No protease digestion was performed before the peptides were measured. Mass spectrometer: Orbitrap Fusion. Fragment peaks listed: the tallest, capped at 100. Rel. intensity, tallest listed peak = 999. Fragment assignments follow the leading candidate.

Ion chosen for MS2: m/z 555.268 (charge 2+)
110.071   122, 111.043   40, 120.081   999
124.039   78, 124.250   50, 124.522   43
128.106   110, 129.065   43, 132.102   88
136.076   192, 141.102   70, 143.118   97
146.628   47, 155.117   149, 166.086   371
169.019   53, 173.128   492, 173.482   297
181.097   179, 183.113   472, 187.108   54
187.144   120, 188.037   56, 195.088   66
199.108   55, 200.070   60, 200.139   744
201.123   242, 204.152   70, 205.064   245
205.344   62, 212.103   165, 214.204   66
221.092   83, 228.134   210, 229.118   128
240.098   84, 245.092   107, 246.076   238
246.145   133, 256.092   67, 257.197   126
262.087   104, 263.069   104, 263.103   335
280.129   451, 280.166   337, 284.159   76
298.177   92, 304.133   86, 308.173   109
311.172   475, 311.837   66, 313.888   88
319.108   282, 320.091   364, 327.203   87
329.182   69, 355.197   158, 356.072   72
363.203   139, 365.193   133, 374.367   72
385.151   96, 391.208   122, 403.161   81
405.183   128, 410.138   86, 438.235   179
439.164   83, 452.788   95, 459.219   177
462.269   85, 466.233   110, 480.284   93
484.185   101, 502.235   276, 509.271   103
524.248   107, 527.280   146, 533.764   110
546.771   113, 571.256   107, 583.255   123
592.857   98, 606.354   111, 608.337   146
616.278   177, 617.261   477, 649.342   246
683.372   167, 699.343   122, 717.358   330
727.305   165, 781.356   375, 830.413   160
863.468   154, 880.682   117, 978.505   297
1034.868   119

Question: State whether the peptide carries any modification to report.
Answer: Yes; oxidation on M8.

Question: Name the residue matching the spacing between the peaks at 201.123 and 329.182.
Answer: The peaks are 128.059 apart, matching glutamine (Q) with residue mass 128.059.

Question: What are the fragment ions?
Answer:
166.086	y1 +F
280.129	y2 +N
484.185	y4 +GM(ox)
583.255	y5 +V
781.356	y7 +PT
201.123	b2 +VT
329.182	b3 +Q
527.280	b5 +PT
683.372	b7 +VG
830.413	b8 +M(ox)
263.103	y2-NH3
410.138	y3-NH3
717.358	y7-CH4SO
183.113	b2-H2O
311.172	b3-H2O
509.271	b5-H2O
608.337	b6-H2O
173.128	a2
280.166	int PTV-H2O
298.177	int PTV
304.133	int VGM(ox)
319.108	int GM(ox)N
355.197	int PTVG
405.183	int TVGM(ox)
502.235	int PTVGM(ox)
616.278	int PTVGM(ox)N
120.081	imm. F

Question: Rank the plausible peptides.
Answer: VTQPTVGM(ox)NF
Reliability: 0.99

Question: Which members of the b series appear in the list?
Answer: b2, b3, b5, b7 and b8.